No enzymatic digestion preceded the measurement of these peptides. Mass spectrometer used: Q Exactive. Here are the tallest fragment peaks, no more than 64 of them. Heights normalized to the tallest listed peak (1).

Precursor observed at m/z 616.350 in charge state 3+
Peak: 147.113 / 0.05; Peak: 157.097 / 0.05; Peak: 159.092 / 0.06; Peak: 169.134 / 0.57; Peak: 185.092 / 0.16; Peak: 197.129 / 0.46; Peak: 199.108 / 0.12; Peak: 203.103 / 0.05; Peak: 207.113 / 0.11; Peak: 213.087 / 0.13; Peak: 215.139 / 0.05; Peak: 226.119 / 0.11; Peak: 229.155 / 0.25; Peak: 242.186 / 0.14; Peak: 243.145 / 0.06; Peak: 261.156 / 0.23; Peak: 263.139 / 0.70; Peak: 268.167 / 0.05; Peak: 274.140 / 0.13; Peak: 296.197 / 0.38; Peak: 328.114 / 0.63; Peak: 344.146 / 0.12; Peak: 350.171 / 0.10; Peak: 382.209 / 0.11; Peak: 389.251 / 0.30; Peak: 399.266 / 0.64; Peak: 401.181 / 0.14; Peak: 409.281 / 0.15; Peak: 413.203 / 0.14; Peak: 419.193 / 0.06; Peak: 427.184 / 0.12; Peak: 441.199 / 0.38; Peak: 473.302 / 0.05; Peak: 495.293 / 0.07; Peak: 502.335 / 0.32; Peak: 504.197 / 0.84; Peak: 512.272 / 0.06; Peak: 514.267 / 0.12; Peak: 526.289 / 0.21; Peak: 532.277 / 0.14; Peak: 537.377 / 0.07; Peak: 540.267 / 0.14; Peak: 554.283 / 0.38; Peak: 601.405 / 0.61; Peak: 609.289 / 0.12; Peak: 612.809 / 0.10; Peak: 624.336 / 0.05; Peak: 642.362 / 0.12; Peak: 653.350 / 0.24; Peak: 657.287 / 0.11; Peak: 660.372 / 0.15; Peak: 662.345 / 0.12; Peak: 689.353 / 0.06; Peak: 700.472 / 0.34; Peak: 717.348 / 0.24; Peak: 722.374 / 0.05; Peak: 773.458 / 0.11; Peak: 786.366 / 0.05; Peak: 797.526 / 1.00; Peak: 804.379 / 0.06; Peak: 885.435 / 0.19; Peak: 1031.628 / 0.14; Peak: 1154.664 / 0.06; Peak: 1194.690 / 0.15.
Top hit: VPDDLLYSFPVVIKNK
Probability: 99%
Other contenders: n/a
Modified residues: none
Chemical formula: C88H139N19O24
Share of listed intensity explained: 63%
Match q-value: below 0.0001
Protein: Malate dehydrogenase, cytoplasmic (Mdh1, P14152)
Position in protein: 280-295
Taxon: Mus musculus
Stretches of unproven order: V1-P2, S8-F9
Annotated peaks:
147.113: y1
169.134: a2
185.092: internal PD-CO
197.129: b2
213.087: internal PD
242.186: internal IK
243.145: y2-H2O
261.156: y2
296.197: internal PVV
328.114: internal PDD
344.146: internal DDL
389.251: y3
399.266: y7++
409.281: internal PVVI
427.184: b4
441.199: internal PDDL
502.335: y4
512.272: a5
537.377: internal PVVIK
540.267: b5
554.283: internal PDDLL
601.405: y5
653.350: b6
700.472: y6
717.348: internal PDDLLY
797.526: y7
885.435: b8-H2O
1031.628: y9
1194.690: y10